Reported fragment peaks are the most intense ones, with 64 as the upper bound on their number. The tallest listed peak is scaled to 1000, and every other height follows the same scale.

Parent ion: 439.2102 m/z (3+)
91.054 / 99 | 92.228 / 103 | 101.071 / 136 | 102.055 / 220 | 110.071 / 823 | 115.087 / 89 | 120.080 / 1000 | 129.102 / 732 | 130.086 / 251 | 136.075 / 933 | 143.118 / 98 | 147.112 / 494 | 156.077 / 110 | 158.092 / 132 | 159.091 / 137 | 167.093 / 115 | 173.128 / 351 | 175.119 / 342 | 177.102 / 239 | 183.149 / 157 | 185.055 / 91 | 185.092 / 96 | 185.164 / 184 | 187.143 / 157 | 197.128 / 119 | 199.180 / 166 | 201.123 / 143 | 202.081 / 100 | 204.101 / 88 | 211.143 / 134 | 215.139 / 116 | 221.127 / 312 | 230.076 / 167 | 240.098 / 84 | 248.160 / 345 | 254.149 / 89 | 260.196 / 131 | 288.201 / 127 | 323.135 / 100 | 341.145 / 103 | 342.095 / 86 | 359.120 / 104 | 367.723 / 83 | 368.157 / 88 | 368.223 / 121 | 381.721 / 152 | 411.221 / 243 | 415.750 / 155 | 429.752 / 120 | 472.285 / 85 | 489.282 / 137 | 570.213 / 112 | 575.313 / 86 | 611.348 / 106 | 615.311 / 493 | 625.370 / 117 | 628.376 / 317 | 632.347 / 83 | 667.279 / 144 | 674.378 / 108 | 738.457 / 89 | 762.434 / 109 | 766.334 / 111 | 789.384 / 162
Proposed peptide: DNEQTIGFYTK (99%)
Explained intensity: 43% | Backbone bonds with an ion: 6 of 10 | Neutral mass: 1314.609 Da | Order not shown by the fragments: D1-N2, Q4-I6, G7-F8
Peak labels:
91.054 / 99 ? | 92.228 / 103 ? | 101.071 / 136 immonium Q | 102.055 / 220 immonium E | 110.071 / 823 ? | 115.087 / 89 ? | 120.080 / 1000 immonium F | 129.102 / 732 y1-18 | 130.086 / 251 y1-17 | 136.075 / 933 immonium Y | 143.118 / 98 ? | 147.112 / 494 y1 | 156.077 / 110 ? | 158.092 / 132 ? | 159.091 / 137 ? | 167.093 / 115 ? | 173.128 / 351 ? | 175.119 / 342 ? | 177.102 / 239 ? | 183.149 / 157 ? | 185.055 / 91 ? | 185.092 / 96 ? | 185.164 / 184 ? | 187.143 / 157 ? | 197.128 / 119 ? | 199.180 / 166 ? | 201.123 / 143 ? | 202.081 / 100 a2 | 204.101 / 88 ? | 211.143 / 134 ? | 215.139 / 116 ? | 221.127 / 312 ? | 230.076 / 167 b2 | 240.098 / 84 ? | 248.160 / 345 y2 | 254.149 / 89 ? | 260.196 / 131 ? | 288.201 / 127 ? | 323.135 / 100 ? | 341.145 / 103 ? | 342.095 / 86 b3-17 | 359.120 / 104 b3 | 367.723 / 83 ? | 368.157 / 88 internal GFY | 368.223 / 121 ? | 381.721 / 152 ? | 411.221 / 243 y3 | 415.750 / 155 ? | 429.752 / 120 ? | 472.285 / 85 ? | 489.282 / 137 ? | 570.213 / 112 b5-18 | 575.313 / 86 ? | 611.348 / 106 ? | 615.311 / 493 y5 | 625.370 / 117 ? | 628.376 / 317 ? | 632.347 / 83 ? | 667.279 / 144 ? | 674.378 / 108 ? | 738.457 / 89 ? | 762.434 / 109 ? | 766.334 / 111 ? | 789.384 / 162 ?

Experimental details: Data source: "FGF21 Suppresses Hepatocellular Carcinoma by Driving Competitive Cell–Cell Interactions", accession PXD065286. Sample source (organism): Canis lupus familiaris. Enzyme: trypsin. Acquired on Q Exactive.